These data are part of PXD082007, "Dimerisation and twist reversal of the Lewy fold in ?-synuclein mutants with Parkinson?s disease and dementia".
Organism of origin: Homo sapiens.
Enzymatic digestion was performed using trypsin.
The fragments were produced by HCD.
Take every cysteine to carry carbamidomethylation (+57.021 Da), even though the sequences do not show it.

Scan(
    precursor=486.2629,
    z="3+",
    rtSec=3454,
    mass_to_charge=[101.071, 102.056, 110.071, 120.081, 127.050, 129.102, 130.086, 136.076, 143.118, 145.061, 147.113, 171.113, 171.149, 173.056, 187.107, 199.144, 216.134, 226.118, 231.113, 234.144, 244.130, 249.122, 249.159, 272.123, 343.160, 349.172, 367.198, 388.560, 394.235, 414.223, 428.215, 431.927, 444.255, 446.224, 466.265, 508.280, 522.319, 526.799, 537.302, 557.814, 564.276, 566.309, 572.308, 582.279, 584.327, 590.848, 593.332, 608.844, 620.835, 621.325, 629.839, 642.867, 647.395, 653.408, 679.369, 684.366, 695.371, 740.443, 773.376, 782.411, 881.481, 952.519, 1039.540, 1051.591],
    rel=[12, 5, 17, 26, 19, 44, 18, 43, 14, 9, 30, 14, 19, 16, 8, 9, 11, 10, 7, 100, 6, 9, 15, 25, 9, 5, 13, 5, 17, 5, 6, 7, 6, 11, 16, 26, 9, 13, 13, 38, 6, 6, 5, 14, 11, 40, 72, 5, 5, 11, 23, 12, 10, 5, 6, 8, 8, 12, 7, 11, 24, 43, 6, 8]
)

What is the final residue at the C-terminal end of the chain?
Lysine [K].

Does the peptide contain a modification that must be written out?
Yes. To be listed: deamidation on N12.

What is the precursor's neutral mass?
From (m/z − 1.00728) × 3 we get 1455.767 Da.

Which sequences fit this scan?
GDVAVVRINSPN[+0.9840]SK, 0.99

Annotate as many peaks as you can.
{"147.11": "y1", "234.14": "y2", "349.17": "y3", "446.22": "y4", "508.28": "y9²⁺", "557.81": "y10²⁺", "593.33": "y11²⁺", "642.87": "y12²⁺", "173.06": "b2", "272.12": "b3", "343.16": "b4", "129.10": "y1-H2O", "130.09": "y1-NH3", "216.13": "y2-H2O", "428.22": "y4-H2O", "584.33": "y11-H2O²⁺", "145.06": "a2", "244.13": "a3"}

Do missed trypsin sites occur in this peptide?
1, namely after R7.

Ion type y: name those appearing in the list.
y1, y2, y3, y4, y9, y10, y11 and y12.

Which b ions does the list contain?
b2, b3 and b4.